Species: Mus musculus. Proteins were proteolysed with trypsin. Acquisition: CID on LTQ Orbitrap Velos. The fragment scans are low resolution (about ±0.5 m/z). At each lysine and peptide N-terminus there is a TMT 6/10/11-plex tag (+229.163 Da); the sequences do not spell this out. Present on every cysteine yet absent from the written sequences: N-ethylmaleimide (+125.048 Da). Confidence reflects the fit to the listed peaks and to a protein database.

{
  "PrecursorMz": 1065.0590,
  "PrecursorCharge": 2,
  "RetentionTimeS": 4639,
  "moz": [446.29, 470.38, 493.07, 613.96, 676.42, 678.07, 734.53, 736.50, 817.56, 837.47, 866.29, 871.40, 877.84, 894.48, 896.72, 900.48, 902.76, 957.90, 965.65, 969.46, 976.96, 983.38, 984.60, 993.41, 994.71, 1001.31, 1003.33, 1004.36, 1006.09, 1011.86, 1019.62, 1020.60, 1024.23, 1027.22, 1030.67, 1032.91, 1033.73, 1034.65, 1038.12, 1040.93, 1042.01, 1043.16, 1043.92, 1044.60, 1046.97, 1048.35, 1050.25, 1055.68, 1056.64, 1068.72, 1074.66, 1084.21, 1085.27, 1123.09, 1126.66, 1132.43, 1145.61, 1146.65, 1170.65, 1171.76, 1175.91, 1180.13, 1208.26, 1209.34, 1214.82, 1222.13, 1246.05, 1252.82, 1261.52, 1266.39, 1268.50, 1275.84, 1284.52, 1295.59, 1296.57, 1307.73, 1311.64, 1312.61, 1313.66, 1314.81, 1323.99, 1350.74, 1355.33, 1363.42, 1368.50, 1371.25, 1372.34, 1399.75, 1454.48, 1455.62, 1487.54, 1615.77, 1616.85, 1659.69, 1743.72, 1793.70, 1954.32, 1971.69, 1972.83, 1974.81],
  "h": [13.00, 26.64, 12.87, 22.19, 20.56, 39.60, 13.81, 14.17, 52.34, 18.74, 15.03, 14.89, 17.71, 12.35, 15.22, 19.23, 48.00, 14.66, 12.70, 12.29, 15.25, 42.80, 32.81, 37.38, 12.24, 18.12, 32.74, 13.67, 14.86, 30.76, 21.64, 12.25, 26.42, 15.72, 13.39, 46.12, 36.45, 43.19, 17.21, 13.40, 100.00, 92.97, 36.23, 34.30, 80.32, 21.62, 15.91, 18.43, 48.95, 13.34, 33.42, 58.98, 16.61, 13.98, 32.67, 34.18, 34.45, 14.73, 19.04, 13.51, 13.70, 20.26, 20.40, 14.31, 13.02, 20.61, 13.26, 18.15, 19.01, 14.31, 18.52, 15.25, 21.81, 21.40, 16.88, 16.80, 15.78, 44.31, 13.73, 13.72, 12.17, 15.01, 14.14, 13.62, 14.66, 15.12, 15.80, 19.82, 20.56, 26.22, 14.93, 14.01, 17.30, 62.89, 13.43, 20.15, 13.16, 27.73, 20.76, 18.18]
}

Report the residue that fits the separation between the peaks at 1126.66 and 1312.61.
The gap amounts to 185.95; the matching residue is tryptophan (W) at residue mass 186.08.

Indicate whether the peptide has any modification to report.
Affirmative: formylation on S6.

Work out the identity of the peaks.
1659.69 = b14, 817.56 = y7, 1312.61 = b11, 1145.61 = y10, 1074.66 = y9, 1003.33 = y8, 1126.66 = b10, 470.38 = y4, 1399.75 = b12, 1055.68 = b9, 1616.85 = y15 iso1, 871.40 = b7, 1146.65 = y10 iso1, 1615.77 = y15, 1313.66 = b11 iso1, 1004.36 = y8 iso1, 1743.72 = y16

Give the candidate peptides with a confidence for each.
* GVQGAS(+27.99)NLAAWSMEPVVR (90%)